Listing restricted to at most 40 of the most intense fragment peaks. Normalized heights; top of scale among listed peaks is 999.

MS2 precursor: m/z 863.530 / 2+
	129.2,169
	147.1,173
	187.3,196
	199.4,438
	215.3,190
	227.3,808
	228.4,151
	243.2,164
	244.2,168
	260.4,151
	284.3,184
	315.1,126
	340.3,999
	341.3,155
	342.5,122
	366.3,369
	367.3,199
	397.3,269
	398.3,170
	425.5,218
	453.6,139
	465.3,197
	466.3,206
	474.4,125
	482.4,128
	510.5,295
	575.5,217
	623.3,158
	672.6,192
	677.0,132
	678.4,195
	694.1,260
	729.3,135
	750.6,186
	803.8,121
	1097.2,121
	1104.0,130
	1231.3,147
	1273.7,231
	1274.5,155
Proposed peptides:
1. ILLLGLDNAGK[Carbamyl]TTLLK	0.85
Modifications: carbamylation on K11; Molecular formula: C78H140N20O23; Intensity explained: 58%; Backbone bonds with an ion: 10 of 15; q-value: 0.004
Peak assignments: {"129.2": "y1-H2O", "147.1": "y1", "199.4": "a2", "227.3": "b2", "243.2": "y2-NH3", "260.4": "y2", "340.3": "b3", "425.5": "a4", "453.6": "b4", "474.4": "y4", "482.4": "a5", "510.5": "b5", "575.5": "y5", "623.3": "b6", "694.1": "y13^2", "750.6": "y14^2", "803.8": "y7", "1273.7": "y12", "1274.5": "y12 iso1"}

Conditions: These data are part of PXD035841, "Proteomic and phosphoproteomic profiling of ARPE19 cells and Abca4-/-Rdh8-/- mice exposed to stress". Organisms in this study: Homo sapiens and Mus musculus. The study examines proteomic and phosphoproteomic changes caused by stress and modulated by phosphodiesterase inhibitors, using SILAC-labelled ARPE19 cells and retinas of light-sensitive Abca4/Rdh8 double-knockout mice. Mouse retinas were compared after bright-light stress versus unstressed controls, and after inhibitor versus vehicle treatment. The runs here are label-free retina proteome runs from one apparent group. Conditions of this sample: genotype: Abca4-/-Rdh8-/- double knockout; material: retina. Enzymatic digestion was performed using trypsin. The measurements used Orbitrap Fusion Lumos as the mass spectrometer and HCD for fragmentation. MS2 resolution: low (0.5 m/z tolerance).